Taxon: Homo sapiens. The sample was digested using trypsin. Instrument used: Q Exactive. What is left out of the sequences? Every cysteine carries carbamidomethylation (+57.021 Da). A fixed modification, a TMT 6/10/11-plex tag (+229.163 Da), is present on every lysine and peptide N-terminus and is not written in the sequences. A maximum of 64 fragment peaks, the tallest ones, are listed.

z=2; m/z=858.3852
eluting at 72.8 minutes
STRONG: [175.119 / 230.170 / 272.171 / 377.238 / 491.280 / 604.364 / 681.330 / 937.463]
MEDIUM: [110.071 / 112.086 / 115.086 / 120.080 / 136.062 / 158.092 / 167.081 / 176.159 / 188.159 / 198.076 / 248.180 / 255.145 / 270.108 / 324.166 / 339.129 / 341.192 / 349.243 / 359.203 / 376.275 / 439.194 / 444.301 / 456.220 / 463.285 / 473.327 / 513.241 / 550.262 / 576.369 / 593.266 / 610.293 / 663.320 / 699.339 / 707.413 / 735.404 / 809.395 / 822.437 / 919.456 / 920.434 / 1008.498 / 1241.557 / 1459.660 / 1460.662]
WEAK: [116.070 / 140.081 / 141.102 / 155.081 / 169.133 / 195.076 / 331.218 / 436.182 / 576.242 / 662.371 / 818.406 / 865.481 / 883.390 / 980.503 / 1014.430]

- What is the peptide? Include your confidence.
  FNLMSDAPGDS(ph)PR
Probability: 0.99

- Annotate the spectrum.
  112.09: R-NH3 immonium
120.08: F immonium
155.08: int(PG)
158.09: y1-NH3
175.12: y1
230.17: cleaved tag
255.15: y2-NH3
270.11: int(PGD)
272.17: y2
341.19: y3-H3PO4
349.24: a1
377.24: b1
456.22: y4-H3PO4
463.29: a2
491.28: b2
513.24: y5-H3PO4
576.37: a3
604.36: b3
610.29: y6-H3PO4
681.33: y7-H3PO4
707.41: a4
735.40: b4
809.40: p-H3PO4(2+)
822.44: b5
883.39: y9-H3PO4
919.46: b6-H2O
920.43: b6-NH3
937.46: b6
980.50: a7
1008.50: b7
1014.43: y10-H3PO4
1241.56: y12-H3PO4

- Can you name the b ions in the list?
  b1, b2, b3, b4, b5, b6 and b7.

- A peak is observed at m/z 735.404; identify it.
  Peak at m/z 735.404, assigned b4: the first 4 residues (FNLM), charge 1+.

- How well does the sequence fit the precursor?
  With a calculated m/z of 858.3867, the error comes to -1.8 ppm.